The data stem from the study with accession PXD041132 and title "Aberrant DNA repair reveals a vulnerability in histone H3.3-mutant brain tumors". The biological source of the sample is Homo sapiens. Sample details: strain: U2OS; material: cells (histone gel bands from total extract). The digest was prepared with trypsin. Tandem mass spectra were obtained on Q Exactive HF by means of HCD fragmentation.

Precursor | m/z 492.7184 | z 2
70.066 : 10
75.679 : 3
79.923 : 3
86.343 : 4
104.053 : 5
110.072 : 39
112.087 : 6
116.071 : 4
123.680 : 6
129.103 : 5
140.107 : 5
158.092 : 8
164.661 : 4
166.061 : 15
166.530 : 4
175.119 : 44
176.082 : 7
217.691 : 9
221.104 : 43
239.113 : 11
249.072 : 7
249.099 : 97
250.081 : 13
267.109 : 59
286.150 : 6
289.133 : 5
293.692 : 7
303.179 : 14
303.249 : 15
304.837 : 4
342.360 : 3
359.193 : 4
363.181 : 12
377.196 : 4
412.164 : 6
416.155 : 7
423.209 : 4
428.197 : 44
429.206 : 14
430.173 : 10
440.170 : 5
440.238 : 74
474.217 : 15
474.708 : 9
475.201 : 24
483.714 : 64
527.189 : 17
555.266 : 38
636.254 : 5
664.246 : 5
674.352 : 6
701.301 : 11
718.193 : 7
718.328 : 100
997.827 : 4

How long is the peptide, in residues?
Number of residues: 7.

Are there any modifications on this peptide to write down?
No, none.

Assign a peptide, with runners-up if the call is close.
EHYDHQR - 0.99

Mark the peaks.
718.328 [y5], 249.099 [b2-18], 440.238 [y3], 483.714 [prec-18^2+], 267.109 [b2], 175.119 [y1], 428.197 [y6^2+], 110.072 [imm H], 555.266 [y4], 527.189 [b4-18], 303.179 [y2], 239.113 [a2], 701.301 [y5-17], 430.173 [b3], 158.092 [y1-17], 416.155 [internal-HYD], 286.150 [y2-17], 112.087 [imm R-17], 412.164 [b3-18], 664.246 [b5-18], 423.209 [y3-17]

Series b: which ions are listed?
b2 and b3.

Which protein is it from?
2-(3-amino-3-carboxypropyl)histidine synthase subunit 1 (DPH1, Q9BZG8), residues 261 to 267.